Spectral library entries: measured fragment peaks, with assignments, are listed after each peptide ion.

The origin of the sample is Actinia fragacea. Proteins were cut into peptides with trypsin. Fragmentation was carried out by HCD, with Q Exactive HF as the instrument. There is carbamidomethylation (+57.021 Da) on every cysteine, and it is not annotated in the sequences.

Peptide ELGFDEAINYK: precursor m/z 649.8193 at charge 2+
101.07 ... 6, 102.06 ... 13 = a1, 110.07 ... 5, 120.08 ... 54 = imm(F), 129.07 ... 4, 129.10 ... 15 = y1-H2O, 130.09 ... 8 = y1-NH3, 136.08 ... 16 = imm(Y), 141.07 ... 4, 143.12 ... 4 = int(LG-CO),
147.11 ... 18 = y1, 159.08 ... 12, 159.09 ... 8, 169.13 ... 6, 171.11 ... 4 = int(LG), 175.12 ... 5, 177.10 ... 17 = int(GF-CO), 185.13 ... 5 = int(AI), 186.09 ... 4, 187.14 ... 5,
197.13 ... 17, 201.12 ... 5, 204.13 ... 6, 205.10 ... 5 = int(GF), 215.14 ... 54 = a2, 225.12 ... 17 = b2-H2O, 227.10 ... 6, 228.13 ... 5 = int(IN), 229.12 ... 4, 231.10 ... 100,
241.08 ... 4, 243.13 ... 12 = b2, 245.08 ... 7 = int(DE), 254.15 ... 5, 256.13 ... 5, 263.10 ... 4 = int(FD), 303.20 ... 5, 303.79 ... 4, 310.18 ... 11 = y2, 316.11 ... 7 = int(DEA),
320.12 ... 5 = int(GFD), 341.22 ... 4, 355.16 ... 20, 401.22 ... 5, 407.20 ... 6 = y3-NH3, 424.22 ... 22 = y3, 442.19 ... 12, 537.30 ... 7 = y4, 608.34 ... 13 = y5, 679.30 ... 5,
697.31 ... 6, 700.28 ... 9, 710.37 ... 4, 711.37 ... 5, 737.38 ... 12 = y6, 746.89 ... 24, 810.40 ... 7, 826.33 ... 5, 852.41 ... 27 = y7, 867.95 ... 6,
897.45 ... 5, 999.47 ... 4 = y8, 1056.50 ... 21 = y9, 1086.58 ... 4
Match confidence: secure, 99%